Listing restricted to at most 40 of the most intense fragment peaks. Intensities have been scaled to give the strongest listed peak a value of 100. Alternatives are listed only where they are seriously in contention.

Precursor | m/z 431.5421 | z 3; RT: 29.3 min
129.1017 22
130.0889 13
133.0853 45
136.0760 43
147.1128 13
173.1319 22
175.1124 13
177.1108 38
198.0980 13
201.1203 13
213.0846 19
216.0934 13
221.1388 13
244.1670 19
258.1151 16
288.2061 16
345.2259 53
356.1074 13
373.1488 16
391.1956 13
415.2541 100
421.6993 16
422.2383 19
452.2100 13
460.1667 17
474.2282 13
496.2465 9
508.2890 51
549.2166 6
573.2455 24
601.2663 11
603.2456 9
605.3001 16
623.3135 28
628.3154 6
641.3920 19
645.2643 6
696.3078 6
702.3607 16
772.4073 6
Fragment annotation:
imm Y: 136.0760
a2: 173.1319
b2: 201.1203
y2: 288.2061
y3: 345.2259
internal SQED: 460.1667
y4: 508.2890
b5: 573.2455
y5-H2O: 605.3001
y5: 623.3135
y6-H2O: 702.3607
Plausible peptides: {"LSQEDPDYGIR": "99%"}
Modifications: none
Elemental formula: C55H85N15O21
Share of listed intensity explained: 37%
From protein: Catalase (CAT, P04040)
Observed mass: 1291.604 Da
Order not fixed by the main ion series: L1-S2, Q3-D5, I10-R11

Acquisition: The study covers Homo sapiens and Trypanosoma cruzi cruzi. Proteins were digested with trypsin. Note that the instrument was TripleTOF 6600.